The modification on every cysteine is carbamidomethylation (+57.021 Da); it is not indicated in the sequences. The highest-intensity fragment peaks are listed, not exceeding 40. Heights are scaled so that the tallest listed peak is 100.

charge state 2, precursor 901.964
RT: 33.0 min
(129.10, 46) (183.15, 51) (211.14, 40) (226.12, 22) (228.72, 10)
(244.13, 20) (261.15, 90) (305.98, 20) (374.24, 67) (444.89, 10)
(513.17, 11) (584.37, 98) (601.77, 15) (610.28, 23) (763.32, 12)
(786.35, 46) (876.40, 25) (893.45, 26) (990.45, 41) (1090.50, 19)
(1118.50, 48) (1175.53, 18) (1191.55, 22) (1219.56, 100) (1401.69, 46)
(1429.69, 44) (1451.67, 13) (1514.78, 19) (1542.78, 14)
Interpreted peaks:
  261.15 y2 +NK
  374.24 y3 +I
  584.37 y5 +PI
  763.32 b7
  876.40 b8 +I
  990.45 b9 +N
  1118.50 b10 +Q
  1219.56 b11 +T
  610.28 b11^2+
  1429.69 b13 +PI
  1542.78 b14 +I
  129.10 y1-H2O
  244.13 y2-NH3
  601.77 b11-NH3^2+
  1401.69 a13
  1514.78 a14
  893.45 parent-NH3^2+
  183.15 internal PI-CO
  211.14 internal PI
Proposed sequence: RSNSGTCINQTPIINK
How sure: 90%
PTMs: only the fixed ones; Formula: C73H127N25O26S; Monoisotopic mass: 1801.9105 Da; Intensity explained: 81%; Bonds covered: 7 of 15; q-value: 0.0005; Protein match: DNA-directed RNA polymerase subunit beta (rpoB, Q18CF1); Organism: Clostridioides difficile

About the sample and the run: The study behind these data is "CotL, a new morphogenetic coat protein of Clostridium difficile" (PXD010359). Species of origin: Clostridioides difficile 630. The sample: strain: 630; material: spores; extract: total spore proteins, urea 8 M. Protease for the digest: trypsin. Setup: Q Exactive HF, HCD.